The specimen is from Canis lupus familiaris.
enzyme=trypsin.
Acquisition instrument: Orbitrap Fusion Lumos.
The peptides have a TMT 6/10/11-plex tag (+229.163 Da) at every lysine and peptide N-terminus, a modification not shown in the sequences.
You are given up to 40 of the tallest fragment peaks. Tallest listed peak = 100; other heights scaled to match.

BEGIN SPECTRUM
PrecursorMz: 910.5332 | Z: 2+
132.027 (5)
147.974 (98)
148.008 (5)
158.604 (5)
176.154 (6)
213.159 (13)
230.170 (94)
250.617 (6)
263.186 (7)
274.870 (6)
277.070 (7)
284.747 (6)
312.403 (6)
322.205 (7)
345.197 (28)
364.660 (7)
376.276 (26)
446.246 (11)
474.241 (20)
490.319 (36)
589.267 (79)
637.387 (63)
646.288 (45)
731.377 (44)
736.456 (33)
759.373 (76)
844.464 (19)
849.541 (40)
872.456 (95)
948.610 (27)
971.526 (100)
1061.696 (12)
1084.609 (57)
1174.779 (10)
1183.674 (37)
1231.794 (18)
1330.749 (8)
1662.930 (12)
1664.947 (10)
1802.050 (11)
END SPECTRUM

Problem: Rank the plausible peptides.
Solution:
1. DEDGLLVLVFNK	0.99

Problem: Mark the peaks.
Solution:
internal LV 213.159
cleaved tag 230.170
b1 345.197
y1 376.276
a2 446.246
b2 474.241
y2 490.319
b3 589.267
y3 637.387
b4 646.288
a5 731.377
y4 736.456
b5 759.373
a6 844.464
y5 849.541
b6 872.456
y6 948.610
b7 971.526
y7 1061.696
b8 1084.609
y8 1174.779
b9 1183.674
y9 1231.794
b10 1330.749

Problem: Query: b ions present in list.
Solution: b1, b2, b3, b4, b5, b6, b7, b8, b9 and b10.

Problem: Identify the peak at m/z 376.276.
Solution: m/z 376.276 corresponds to y1, i.e. the last residue (K), charge 1+.

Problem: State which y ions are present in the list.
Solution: y1, y2, y3, y4, y5, y6, y7, y8 and y9.